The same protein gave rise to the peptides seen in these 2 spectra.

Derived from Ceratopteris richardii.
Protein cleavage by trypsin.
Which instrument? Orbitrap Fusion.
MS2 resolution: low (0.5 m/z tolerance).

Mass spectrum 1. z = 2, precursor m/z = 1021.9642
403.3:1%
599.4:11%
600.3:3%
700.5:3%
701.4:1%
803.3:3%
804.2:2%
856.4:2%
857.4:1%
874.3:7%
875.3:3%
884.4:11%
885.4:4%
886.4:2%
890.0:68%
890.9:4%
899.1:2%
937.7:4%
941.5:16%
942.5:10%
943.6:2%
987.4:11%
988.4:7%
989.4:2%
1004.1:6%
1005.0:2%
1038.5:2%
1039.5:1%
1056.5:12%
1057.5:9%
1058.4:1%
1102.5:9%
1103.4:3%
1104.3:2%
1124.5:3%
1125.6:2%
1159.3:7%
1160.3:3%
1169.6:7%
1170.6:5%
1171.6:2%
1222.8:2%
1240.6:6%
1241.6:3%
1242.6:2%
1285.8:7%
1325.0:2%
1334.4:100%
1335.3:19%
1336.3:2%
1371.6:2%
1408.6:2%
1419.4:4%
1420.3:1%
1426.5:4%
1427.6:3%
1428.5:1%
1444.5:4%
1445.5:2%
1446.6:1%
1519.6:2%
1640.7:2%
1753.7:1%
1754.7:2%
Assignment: DMYDFMALDGPSTPVIDR (almost certain)
Assignments:
* 599.4 = y5
* 600.3 = y5 13C
* 700.5 = y6
* 701.4 = y6 13C
* 803.3 = b6
* 874.3 = b7
* 875.3 = b7 13C
* 884.4 = y8
* 885.4 = y8 13C
* 890.0 = y16-18(2+)
* 899.1 = y16(2+)
* 941.5 = y9
* 942.5 = y9 13C
* 987.4 = b8
* 988.4 = b8 13C
* 1038.5 = y10-18
* 1056.5 = y10
* 1057.5 = y10 13C
* 1102.5 = b9
* 1103.4 = b9 13C
* 1159.3 = b10
* 1160.3 = b10 13C
* 1169.6 = y11
* 1170.6 = y11 13C
* 1240.6 = y12
* 1241.6 = y12 13C
* 1371.6 = y13
* 1426.5 = b13-18
* 1427.6 = b13-18 13C
* 1444.5 = b13
* 1445.5 = b13 13C
* 1640.7 = b15
* 1753.7 = b16
* 1754.7 = b16 13C

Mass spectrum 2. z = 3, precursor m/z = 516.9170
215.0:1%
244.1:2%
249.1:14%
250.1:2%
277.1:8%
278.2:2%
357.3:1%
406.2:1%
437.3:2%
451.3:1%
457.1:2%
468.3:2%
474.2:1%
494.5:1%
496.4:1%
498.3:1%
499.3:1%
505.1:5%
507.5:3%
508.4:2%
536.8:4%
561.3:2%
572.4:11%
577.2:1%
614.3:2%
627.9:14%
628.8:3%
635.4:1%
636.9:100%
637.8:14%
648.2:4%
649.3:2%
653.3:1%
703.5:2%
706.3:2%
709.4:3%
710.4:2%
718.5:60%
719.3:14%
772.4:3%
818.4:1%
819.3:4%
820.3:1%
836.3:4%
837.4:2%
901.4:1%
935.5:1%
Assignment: IYEAHVGMSSTEPK (almost certain)
Assignments:
* 249.1 = a2
* 277.1 = b2
* 468.3 = y9(2+)
* 536.8 = y10(2+)
* 561.3 = y5
* 572.4 = y11(2+)
* 614.3 = b5
* 627.9 = y12-18(2+)
* 636.9 = y12(2+)
* 648.2 = y6
* 649.3 = y6 13C
* 709.4 = y13-18(2+)
* 718.5 = y13(2+)
* 819.3 = y8-17
* 820.3 = y8-17 13C
* 836.3 = y8
* 837.4 = y8 13C
* 901.4 = b8

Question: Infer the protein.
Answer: 1,4-alpha-glucan branching enzyme (KP509_17G017100, A0A8T2SVY4).

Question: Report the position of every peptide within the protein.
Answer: IYEAHVGMSSTEPK (329-342), DMYDFMALDGPSTPVIDR (628-645).

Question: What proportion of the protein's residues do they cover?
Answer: In residues: 32 of 840, or 4%.